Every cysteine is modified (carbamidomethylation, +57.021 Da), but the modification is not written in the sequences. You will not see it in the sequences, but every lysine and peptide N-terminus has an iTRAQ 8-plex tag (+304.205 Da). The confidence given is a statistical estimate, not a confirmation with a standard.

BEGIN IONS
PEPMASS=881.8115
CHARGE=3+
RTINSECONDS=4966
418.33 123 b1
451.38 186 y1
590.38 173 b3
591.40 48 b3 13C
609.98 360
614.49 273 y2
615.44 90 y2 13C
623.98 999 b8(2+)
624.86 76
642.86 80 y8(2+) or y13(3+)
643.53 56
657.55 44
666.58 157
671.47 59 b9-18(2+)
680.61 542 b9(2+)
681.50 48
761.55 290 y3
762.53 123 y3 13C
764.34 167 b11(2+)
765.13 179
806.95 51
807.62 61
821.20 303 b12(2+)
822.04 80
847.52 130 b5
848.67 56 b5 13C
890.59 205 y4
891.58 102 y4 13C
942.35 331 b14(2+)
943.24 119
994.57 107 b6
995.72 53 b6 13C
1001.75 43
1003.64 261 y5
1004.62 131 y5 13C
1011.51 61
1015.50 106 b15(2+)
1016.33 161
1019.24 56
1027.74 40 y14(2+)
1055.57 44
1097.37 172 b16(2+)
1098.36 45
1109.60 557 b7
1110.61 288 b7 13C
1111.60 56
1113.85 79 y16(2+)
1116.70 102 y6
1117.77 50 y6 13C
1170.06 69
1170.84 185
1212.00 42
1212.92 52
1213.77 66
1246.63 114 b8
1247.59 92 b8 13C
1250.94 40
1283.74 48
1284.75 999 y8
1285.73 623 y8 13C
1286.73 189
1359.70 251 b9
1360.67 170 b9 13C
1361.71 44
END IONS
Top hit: IGDQEFDHLPALLEFYK
Match confidence: 99%
Mods: only the fixed ones
Precursor error: -3.0 ppm
Matched intensity: 78%
Bonds covered: 13 of 16
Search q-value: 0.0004
Measured neutral mass: 2642.413 Da

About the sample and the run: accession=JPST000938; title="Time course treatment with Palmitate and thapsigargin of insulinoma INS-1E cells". organism=Rattus rattus. Experimental condition: material: INS-1E insulinoma cells; strain: INS-1E. Peptides were produced with trypsin as the protease. These are CID spectra acquired on LTQ Orbitrap Velos. MS2 resolution: low (0.5 m/z tolerance).